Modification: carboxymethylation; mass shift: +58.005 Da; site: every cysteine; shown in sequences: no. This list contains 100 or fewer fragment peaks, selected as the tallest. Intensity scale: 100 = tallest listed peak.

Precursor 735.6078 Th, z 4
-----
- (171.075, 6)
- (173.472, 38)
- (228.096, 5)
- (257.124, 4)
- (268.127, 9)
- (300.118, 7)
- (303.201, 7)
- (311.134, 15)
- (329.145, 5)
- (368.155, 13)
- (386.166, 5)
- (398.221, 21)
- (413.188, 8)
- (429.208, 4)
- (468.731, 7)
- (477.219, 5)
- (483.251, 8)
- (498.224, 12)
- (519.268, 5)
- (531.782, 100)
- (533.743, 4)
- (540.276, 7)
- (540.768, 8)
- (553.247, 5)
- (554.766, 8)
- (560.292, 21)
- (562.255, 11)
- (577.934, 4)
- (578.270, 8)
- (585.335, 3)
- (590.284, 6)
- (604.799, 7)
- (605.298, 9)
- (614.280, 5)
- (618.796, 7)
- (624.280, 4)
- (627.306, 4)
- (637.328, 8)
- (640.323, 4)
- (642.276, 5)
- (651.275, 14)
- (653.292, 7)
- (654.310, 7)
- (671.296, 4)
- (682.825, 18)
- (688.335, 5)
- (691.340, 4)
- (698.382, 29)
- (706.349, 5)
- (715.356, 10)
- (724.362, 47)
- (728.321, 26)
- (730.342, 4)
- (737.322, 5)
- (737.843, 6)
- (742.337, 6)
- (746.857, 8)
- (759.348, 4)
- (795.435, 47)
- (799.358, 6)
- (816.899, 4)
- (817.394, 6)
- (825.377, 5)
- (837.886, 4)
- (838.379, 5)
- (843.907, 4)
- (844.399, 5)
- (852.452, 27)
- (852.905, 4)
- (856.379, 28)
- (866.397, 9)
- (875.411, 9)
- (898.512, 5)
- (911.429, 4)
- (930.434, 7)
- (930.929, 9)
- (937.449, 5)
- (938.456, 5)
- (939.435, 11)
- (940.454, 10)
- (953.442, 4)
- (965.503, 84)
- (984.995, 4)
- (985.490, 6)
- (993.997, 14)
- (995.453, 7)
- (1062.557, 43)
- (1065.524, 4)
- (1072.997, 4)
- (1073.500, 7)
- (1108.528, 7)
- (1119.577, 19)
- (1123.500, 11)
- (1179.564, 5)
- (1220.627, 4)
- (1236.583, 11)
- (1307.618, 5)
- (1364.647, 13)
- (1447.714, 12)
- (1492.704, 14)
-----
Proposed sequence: GAP[Oxidation]GEKGEGGPP[Oxidation]GIAGQP[Oxidation]GGTGPP[Oxidation]GPP[Oxidation]GPQGVK, 0.60 / other, 0.40
Ions assigned: {"171.075": "internal P[Oxidation]G", "228.096": "internal P[Oxidation]GG", "257.124": "internal AGQ", "268.127": "internal GPP[Oxidation]", "300.118": "internal P[Oxidation]GE", "303.201": "y3+", "329.145": "internal P[Oxidation]GGT", "386.166": "internal P[Oxidation]GGTG", "398.221": "y8++", "477.219": "b11++", "483.251": "y10++", "531.782": "y11++", "533.743": "b12++", "540.276": "internal P[Oxidation]GIAGQ", "553.247": "b13-H2O++", "560.292": "y12++", "562.255": "b13++", "585.335": "y6+", "614.280": "internal P[Oxidation]GEKGE", "618.796": "b14++", "654.310": "b15++", "682.825": "b16++", "698.382": "y7+", "715.356": "y16-H2O++", "724.362": "y16++", "737.843": "b17-H2O++", "742.337": "b8+", "746.857": "b17++", "795.435": "y8+", "799.358": "b9+", "816.899": "y18++", "817.394": "y18++ M+1", "843.907": "y19-NH3++", "852.452": "y9+", "856.379": "b10+", "930.434": "b22-H2O++", "930.929": "b22-NH3++", "939.435": "b22++", "965.503": "y10+", "984.995": "y22-H2O++", "985.490": "y22-NH3++", "993.997": "y22++", "1062.557": "y11+", "1072.997": "b25++", "1073.500": "b25++ M+1", "1119.577": "y12+", "1123.500": "b13+", "1220.627": "y13+", "1236.583": "b14+", "1307.618": "b15+", "1364.647": "b16+", "1447.714": "y16+", "1492.704": "b17+"}

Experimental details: Material from Sus scrofa was analysed. Experimental condition: material: small intestinal submucosa; treatment: decellularized (commercial). Peptides were produced with trypsin as the protease. Recorded on Orbitrap Fusion.